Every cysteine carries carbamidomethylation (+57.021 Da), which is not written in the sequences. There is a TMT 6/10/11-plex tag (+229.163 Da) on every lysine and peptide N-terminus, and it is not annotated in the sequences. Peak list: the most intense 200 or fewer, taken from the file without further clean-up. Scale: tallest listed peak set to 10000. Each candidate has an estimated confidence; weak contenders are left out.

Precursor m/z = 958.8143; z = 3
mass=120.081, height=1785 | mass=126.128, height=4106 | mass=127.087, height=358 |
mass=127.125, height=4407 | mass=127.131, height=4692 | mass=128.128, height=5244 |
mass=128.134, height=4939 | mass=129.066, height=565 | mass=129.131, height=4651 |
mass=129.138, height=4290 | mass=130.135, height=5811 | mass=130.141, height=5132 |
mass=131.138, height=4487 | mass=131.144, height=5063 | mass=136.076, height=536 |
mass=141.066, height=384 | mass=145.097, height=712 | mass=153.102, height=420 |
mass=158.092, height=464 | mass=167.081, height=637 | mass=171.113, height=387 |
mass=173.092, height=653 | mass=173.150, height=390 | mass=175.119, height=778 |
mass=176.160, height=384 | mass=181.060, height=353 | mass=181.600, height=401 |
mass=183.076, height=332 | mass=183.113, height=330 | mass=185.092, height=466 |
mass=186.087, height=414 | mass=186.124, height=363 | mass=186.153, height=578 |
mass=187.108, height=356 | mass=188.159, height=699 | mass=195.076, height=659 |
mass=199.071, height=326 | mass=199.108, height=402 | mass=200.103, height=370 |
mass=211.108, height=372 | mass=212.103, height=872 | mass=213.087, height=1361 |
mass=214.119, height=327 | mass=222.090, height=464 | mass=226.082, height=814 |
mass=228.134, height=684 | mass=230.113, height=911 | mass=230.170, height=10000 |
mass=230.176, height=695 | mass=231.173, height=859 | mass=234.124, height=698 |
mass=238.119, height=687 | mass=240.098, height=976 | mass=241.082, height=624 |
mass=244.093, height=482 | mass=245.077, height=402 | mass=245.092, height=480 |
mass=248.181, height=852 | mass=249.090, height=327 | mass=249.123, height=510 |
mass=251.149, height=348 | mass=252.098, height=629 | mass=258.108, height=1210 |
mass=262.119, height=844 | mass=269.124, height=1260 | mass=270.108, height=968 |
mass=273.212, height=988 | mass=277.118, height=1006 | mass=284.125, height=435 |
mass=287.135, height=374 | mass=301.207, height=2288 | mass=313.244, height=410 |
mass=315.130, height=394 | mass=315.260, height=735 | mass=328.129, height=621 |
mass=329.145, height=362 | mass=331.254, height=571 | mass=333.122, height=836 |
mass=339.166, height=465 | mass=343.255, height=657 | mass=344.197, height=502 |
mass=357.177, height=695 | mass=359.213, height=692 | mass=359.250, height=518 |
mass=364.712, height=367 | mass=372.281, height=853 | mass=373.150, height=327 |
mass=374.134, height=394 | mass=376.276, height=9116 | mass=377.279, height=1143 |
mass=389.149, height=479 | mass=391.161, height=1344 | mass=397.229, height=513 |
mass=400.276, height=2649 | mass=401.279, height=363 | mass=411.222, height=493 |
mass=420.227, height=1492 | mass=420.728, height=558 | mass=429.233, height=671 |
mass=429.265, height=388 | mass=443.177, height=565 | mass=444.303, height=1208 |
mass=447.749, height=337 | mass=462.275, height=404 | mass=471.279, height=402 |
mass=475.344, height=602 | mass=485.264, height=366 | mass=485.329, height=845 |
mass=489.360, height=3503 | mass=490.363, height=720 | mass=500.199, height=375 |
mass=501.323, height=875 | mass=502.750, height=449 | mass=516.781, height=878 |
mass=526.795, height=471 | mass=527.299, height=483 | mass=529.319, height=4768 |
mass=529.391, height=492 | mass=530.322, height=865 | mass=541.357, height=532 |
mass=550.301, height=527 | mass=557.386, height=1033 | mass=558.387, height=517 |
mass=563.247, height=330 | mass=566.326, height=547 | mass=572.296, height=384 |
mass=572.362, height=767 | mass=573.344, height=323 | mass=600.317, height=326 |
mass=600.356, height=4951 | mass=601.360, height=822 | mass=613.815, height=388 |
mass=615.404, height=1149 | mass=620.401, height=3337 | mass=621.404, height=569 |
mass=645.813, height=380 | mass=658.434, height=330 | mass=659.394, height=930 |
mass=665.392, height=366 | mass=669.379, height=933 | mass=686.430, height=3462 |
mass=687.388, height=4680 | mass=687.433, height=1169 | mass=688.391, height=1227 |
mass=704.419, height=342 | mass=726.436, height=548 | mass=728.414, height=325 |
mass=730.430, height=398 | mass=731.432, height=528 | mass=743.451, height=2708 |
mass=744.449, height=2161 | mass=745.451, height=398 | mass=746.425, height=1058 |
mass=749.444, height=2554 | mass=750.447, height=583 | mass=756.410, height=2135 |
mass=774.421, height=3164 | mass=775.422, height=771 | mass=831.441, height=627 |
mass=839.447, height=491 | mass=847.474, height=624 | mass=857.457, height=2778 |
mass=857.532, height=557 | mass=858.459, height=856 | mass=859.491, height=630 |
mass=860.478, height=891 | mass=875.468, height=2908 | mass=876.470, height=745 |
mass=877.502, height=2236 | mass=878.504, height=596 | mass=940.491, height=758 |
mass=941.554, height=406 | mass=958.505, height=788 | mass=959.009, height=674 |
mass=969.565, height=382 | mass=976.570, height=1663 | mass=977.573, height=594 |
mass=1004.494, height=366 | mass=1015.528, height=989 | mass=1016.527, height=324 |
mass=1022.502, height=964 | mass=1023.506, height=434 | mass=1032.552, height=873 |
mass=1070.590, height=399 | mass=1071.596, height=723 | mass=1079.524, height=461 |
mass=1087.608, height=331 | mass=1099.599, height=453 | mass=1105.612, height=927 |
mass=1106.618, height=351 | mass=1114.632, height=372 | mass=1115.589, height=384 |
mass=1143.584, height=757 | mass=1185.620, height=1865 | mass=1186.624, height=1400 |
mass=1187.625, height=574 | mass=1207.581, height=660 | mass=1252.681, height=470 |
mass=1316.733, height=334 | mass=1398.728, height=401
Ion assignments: y1 at 376.276, y2 at 489.360, y3 at 620.401, y4 at 749.444, y5 at 877.502, y6 at 976.570, y7 at 1105.612, y8 at 1252.681, b1 at 301.207, b2 at 400.276, b3 at 529.319, b4 at 600.356, b5 at 687.388, b6 at 774.421, b7 at 875.468, b8 at 1022.502, b9 at 1079.524, b10 at 1207.581, y1-NH3 at 359.250, y4-H2O at 731.432, y5-H2O at 859.491, y5-NH3 at 860.478, y7-H2O at 1087.608, b5-H2O at 669.379, b6-H2O at 756.410, b7-H2O at 857.457, b8-CH4SO at 958.505, b8-H2O at 1004.494, b9-CH4SO at 1015.528, b10-CH4SO at 1143.584, a1 at 273.212, a2 at 372.281, a3 at 501.323, a4 at 572.362, a5 at 659.394, a6 at 746.425, a7 at 847.474, internal TA-CO at 145.097, internal GQ-CO at 158.092, internal TA at 173.092, internal GQ at 186.087, internal QT-H2O at 212.103, internal EN-H2O at 226.082, internal VQ at 228.134, internal QT at 230.113, internal NF-CO at 234.124, internal QE-H2O at 240.098, internal EN at 244.093, internal TM(+15.99) at 249.090, internal FE-CO at 249.123, internal QE at 258.108, internal NF at 262.119, internal GQT-H2O at 269.124, internal FE at 277.118, internal GQT at 287.135, internal AEN at 315.130, internal M(+15.99)GQ at 333.122, internal EVQ-H2O at 339.166, internal EVQ at 357.177, internal ENF-H2O at 373.150, internal QEM at 389.149, internal ENF at 391.161, imm(F) at 120.081, tag ion at 230.170, reporter ion at 126.128, reporter ion at 127.125, reporter ion at 127.131, reporter ion at 128.128, reporter ion at 128.134, reporter ion at 129.131, reporter ion at 129.138, reporter ion at 130.135, reporter ion at 130.141, reporter ion at 131.138, reporter ion at 131.144, tag ion 13C at 231.173, y1 13C at 377.279, b2 13C at 401.279, y2 13C at 490.363, b3 13C at 530.322, b4 13C at 601.360, y3 13C at 621.404, b5 13C at 688.391, y4 13C at 750.447, b6 13C at 775.422, b7-H2O 13C at 858.459, b7 13C at 876.470, y5 13C at 878.504, y6 13C at 977.573, b9-CH4SO 13C at 1016.527, b8 13C at 1023.506, y7 13C at 1106.618
Putative IDs:
1. AVEASSTM(+15.99)GQTAENFEVQEMLK | firm
Modified residues: oxidation on M8
Matched intensity: 71%
Cleavages seen: 18 of 21
Protein: Sperm antigen with calponin homology and coiled-coil domains 1 (Specc1, A0A0G2K5D7)
Species: Rattus norvegicus
Stretches of unproven order: T11-N14

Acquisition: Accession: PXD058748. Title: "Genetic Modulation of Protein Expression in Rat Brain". Sample origin: Rattus norvegicus. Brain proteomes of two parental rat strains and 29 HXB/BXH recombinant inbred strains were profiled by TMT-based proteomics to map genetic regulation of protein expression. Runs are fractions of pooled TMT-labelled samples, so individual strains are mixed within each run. Sample conditions: material: whole brain. Protease: trypsin. Fragmentation by HCD; spectra measured on Orbitrap Fusion.